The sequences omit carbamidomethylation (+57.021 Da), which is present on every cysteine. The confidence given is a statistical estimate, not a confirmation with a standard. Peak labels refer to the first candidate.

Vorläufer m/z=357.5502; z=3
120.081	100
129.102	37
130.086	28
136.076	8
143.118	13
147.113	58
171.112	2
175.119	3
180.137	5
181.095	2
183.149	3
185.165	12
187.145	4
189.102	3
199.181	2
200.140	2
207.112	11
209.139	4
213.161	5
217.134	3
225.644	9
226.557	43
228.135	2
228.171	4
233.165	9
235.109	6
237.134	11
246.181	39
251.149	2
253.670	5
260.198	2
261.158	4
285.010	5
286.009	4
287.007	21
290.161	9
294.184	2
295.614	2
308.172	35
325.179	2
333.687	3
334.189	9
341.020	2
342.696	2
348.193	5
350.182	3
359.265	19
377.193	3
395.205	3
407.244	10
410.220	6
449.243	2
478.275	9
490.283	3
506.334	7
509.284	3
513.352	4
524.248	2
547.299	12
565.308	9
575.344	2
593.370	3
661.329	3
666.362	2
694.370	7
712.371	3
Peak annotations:
y1+	147.113
y2+	246.181
y3+	359.265
y3++	180.137
y4+	506.334
y4++	253.670
y5+	593.370
b2+	171.112
b3+	308.172
b4+	407.244
b5+	478.275
b6+	565.308
b7+	712.371
y1-H2O+	129.102
y1-NH3+	130.086
y2-H2O+	228.171
b3-H2O+	290.161
b6-H2O+	547.299
b7-H2O+	694.370
a2+	143.118
int. IV-CO	185.165
int. SF-CO	207.112
int. HV-CO	209.139
int. IV	213.161
int. FI-CO	233.165
int. SF	235.109
int. HV	237.134
int. IH	251.149
int. FI	261.158
int. SFI	348.193
int. HVAS	395.205
immonium F	120.081
Proposed sequence: GIHVASFIVK 0.99
Modified residues: none
Formula: C51H83N13O12
Calculated mass: 1069.6284 Da
Error: +0.3 ppm
Bond coverage: 8 of 9
Protein: LuxR family transcriptional regulator (CBS1_07530, A0ABX5QSV3)
Residues: 715-724
Protein's organism: Fervidobacterium changbaicum
Neutral mass: 1069.629 Da

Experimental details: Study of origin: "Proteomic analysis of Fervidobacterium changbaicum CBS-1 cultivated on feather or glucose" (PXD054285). organism=Fervidobacterium changbaicum. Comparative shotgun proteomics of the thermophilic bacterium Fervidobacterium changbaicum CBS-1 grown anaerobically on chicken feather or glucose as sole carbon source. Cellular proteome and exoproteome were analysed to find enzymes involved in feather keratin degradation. Proteolytic enzyme: trypsin. Analysis was carried out on Orbitrap Exploris 480.